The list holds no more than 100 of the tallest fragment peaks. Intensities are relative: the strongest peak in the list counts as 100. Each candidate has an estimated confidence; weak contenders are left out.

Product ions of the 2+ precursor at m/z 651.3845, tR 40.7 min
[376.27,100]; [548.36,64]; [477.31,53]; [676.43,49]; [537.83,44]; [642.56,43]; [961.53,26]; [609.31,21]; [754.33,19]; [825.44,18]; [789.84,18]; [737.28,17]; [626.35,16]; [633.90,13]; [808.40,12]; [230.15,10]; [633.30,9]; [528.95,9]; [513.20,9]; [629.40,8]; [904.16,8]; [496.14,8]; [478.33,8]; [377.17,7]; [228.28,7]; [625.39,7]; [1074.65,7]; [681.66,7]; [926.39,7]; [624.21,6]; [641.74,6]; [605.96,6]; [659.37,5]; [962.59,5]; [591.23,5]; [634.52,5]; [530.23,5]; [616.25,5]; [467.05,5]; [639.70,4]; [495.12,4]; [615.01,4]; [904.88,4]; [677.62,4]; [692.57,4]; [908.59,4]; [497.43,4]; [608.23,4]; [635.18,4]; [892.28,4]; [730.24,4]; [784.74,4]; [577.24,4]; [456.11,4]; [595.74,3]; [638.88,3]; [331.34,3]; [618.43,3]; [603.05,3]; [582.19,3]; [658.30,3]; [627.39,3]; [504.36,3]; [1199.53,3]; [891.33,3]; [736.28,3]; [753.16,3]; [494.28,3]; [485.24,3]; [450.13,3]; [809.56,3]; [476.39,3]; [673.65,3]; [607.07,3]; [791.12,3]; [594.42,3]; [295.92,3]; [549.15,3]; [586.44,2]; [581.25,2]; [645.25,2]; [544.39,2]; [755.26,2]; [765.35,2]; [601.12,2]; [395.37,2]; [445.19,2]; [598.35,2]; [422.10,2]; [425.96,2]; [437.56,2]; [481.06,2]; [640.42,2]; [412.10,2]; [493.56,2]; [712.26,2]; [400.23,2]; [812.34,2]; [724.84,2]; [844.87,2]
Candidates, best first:
#1 LNIGDLQATK[+229.1629] - confident
Mods: a TMT 6/10/11-plex tag on K10
Elemental formula: C54[13C]4H101N14[15N]O18
Precursor error: -0.7 ppm
Intensity explained: 66%
Cleavages seen: 7 of 9
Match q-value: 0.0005
Source protein: 26S proteasome non-ATPase regulatory subunit 13 (Psmd13, Q9WVJ2)
Position in protein: 123-132
Measured neutral mass: 1300.754 Da
Order not shown by the fragments: L1-N2, G4-D5
Peak identities: 376.27 [y1]; 548.36 [y3]; 477.31 [y2]; 676.43 [y4]; 537.83 [y8(2+)]; 642.56 [precursor-H2O(2+)]; 961.53 [y7]; 609.31 [b6-NH3]; 754.33 [b7]; 825.44 [b8]; 737.28 [b7-NH3]; 626.35 [b6]; 808.40 [b8-NH3]; 528.95 [y8-H2O(2+)]; 513.20 [b5]; 478.33 [y2+i]; 377.17 [y1+i]; 228.28 [b2]; 1074.65 [y8]; 926.39 [b9]; 659.37 [y4-NH3]; 962.59 [y7+i]; 677.62 [y4+i]; 627.39 [b6+i]; 809.56 [b8-NH3+i]; 755.26 [b7+i]; 598.35 [a6]

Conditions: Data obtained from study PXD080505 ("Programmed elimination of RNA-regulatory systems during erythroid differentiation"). Organisms in this study: Homo sapiens and Mus musculus. Experimental condition: material: sorted blood reticulocytes; method: TMT multiplexed, SPS-MS3 with FAIMS; fraction: BPRP fraction 03. For digestion, trypsin was used. The data were collected using CID fragmentation. Expect fragment mass errors of up to 0.5 m/z.